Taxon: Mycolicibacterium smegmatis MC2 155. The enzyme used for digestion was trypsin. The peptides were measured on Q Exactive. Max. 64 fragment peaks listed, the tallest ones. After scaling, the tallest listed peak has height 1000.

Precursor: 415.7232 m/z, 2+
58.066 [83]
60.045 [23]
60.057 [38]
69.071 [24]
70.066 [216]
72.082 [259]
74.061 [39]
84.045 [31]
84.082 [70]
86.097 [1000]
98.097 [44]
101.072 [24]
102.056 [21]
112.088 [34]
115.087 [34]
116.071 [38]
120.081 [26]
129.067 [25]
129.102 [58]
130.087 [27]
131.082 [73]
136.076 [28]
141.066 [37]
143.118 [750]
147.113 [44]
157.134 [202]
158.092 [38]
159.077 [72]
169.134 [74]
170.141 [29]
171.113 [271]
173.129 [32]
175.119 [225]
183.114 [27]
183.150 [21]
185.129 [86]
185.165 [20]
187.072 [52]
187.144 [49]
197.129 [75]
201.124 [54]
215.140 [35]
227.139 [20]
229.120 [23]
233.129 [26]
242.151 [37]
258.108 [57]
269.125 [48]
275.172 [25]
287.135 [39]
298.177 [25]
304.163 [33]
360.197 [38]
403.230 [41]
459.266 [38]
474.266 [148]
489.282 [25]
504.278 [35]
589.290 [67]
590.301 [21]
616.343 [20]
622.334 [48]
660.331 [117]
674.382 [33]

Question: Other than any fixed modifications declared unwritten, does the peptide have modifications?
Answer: No, none to report.

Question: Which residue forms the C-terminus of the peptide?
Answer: Arginine [R].

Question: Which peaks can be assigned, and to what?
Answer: 175.119 (y1 +R); 304.163 (y2 +E); 403.230 (y3 +V); 474.266 (y4 +A); 589.290 (y5 +D); 660.331 (y6 +A); 171.113 (b2 +GL); 242.151 (b3 +A); 158.092 (y1-NH3); 287.135 (y2-NH3); 229.120 (y4-NH3++); 143.118 (a2); 157.134 (internal LA-CO); 159.077 (internal AD-CO); 185.129 (internal LA); 187.072 (internal AD); 258.108 (internal ADA); 72.082 (V immonium); 84.045 (E-H2O immonium); 86.097 (L/I immonium); 102.056 (E immonium); 112.088 (R-NH3 immonium)

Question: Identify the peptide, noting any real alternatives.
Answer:
#1 GLADAVER [99%]

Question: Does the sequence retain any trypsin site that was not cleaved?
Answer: Count: 0.